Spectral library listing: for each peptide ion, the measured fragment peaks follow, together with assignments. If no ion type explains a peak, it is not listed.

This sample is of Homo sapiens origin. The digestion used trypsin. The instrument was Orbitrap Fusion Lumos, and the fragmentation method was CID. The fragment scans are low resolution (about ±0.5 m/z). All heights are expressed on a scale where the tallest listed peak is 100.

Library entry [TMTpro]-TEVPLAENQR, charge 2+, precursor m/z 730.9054
406.31 17 b1
417.26 24 y3
507.30 6 a2
517.37 7 b2-18
535.32 54 b2
546.41 10 y4
606.39 14 a3
617.37 8 y5
634.37 86 b3
635.27 7 b3+i
713.45 13 b4-18
722.07 89 prec-18^2
810.42 6 y7-17
827.45 100 y7
828.39 9 y7+i
844.52 20 b5
915.57 16 b6
926.54 43 y8
927.61 6 y8+i
1016.66 16 a7
1044.63 43 b7
1055.53 24 y9
1158.72 10 b8
1286.63 11 b9
Match probability: 0.99

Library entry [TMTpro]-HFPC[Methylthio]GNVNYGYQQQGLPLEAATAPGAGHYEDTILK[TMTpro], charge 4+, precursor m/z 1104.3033
451.32 6 y1
564.41 8 y2
589.41 9 b2
677.62 7 y3
803.14 28 y12^2
866.05 12 b12^2
924.72 8 y15^2
930.05 13 b13^2
994.18 28 b14^2
1022.77 19 y6 or b15^2
1066.13 10 y27^3
1079.29 92 b16^2
1129.92 100 y19^2
1186.37 10 y20^2
1214.97 27 y21^2
1219.55 9 b8
1278.90 8 y22^2
1322.81 7 y8
1342.92 7 y23^2
1370.10 6 b22^2
1382.62 5 b9
1405.89 8 b23^2
1406.98 10 y24^2
1517.09 6 y26^2
1604.77 14 y12
1605.79 14 y12+i
Match probability: 0.99

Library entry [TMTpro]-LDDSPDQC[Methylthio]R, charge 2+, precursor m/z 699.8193
418.25 15 b1
419.25 4 b1+i
434.12 6 y3-18
435.17 11 y3-17
452.21 52 y3
533.30 30 b2
647.32 6 y5-17
648.34 100 b3
664.37 21 y5
665.31 6 y5+i
735.36 12 b4
751.33 76 y6
866.25 16 y7
947.48 36 b6
Match probability: 0.95